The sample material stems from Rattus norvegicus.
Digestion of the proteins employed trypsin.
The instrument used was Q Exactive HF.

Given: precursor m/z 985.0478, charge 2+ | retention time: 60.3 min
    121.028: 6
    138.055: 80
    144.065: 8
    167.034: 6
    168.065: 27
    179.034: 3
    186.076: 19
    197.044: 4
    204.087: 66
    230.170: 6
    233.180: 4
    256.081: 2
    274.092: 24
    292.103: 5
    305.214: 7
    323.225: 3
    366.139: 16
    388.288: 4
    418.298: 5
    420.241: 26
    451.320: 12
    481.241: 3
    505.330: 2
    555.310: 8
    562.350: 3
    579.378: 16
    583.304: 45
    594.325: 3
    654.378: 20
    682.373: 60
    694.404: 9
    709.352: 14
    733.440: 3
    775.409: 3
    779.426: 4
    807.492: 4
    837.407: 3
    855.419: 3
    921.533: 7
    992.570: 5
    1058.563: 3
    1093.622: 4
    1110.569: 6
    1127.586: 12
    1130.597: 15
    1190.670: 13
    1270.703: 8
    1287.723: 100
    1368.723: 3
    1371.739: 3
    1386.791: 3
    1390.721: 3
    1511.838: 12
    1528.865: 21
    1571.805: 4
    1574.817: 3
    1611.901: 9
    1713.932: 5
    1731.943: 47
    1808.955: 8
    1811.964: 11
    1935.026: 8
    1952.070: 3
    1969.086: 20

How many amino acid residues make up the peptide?
Residues: 12.

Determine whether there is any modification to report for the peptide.
Yes. The peptide carries the following: a TMTpro tag on the N-terminus and a TMTpro tag on K12.

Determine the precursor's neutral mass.
1968.081 Da, where the mass equals 2 times (m/z − 1.00728).

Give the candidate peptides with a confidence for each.
[+304.2071]-DYVPPTANLDQK[+304.2071] 0.99

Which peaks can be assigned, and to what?
305.214 tag ion, 420.241 b1, 451.320 y1, 481.241 PPTAN internal, 555.310 a2, 562.350 y2-NH3, 579.378 y2, 583.304 b2, 594.325 PPTANL internal, 654.378 a3, 682.373 b3, 694.404 y3, 779.426 b4, 807.492 y4, 921.533 y5, 992.570 y6, 1093.622 y7, 1190.670 y8, 1270.703 y9-NH3, 1287.723 y9, 1386.791 y10, 1390.721 b10, 1969.086 precursor

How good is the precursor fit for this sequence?
Calculation gives m/z 985.0479, hence an error of -0.1 ppm.

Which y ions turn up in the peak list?
y1, y2, y3, y4, y5, y6, y7, y8, y9 and y10.

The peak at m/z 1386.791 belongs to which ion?
Peak m/z 1386.791 -> y10: the last 10 residues (VPPTANLDQK), charge 1+.